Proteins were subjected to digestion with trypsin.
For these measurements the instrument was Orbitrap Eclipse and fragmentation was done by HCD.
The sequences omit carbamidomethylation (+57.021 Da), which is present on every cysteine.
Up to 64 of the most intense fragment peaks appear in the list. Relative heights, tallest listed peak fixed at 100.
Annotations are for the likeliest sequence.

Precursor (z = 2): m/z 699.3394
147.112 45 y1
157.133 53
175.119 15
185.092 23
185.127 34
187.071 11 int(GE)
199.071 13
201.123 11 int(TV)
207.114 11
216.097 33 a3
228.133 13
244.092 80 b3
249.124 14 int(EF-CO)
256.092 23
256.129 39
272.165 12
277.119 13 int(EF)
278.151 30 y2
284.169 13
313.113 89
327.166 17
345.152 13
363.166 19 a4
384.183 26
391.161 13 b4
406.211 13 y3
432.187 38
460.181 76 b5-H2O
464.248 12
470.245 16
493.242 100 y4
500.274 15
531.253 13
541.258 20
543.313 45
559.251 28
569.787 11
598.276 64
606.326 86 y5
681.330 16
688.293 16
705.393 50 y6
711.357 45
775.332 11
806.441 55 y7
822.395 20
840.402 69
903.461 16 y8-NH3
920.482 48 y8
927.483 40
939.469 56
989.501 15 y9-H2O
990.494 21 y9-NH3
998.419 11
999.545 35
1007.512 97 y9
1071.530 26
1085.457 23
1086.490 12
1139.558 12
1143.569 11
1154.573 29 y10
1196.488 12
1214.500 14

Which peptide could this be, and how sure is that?
* GGEFSNTVISQMK | almost certain

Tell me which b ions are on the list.
b3 and b4.